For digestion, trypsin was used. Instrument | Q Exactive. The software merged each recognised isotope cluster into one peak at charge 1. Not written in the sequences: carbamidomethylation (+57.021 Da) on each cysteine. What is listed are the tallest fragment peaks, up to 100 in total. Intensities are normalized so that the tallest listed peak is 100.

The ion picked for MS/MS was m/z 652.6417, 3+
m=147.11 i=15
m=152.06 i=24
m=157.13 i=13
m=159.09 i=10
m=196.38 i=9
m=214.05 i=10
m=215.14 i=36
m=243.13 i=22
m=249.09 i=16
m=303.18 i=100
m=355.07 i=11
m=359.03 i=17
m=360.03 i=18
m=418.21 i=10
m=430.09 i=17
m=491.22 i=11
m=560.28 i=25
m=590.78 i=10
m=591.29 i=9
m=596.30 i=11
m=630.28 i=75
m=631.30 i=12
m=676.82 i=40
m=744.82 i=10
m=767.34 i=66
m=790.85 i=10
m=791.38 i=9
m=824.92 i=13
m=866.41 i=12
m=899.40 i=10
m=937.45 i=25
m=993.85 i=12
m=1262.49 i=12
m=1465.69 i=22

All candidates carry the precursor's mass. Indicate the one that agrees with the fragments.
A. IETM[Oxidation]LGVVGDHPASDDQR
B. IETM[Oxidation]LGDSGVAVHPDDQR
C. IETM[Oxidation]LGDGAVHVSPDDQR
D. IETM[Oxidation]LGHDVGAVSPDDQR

(B)

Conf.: confident
Identified fragments: 303.18 [y2] | 418.21 [y3] | 630.28 [y5] | 767.34 [y6] | 866.41 [y7] | 937.45 [y8] | 590.78 [y11++] | 676.82 [y13++] | 1465.69 [y14] | 243.13 [b2] | 491.22 [b4] | 215.14 [a2] | 249.09 [TM[Oxidation] internal]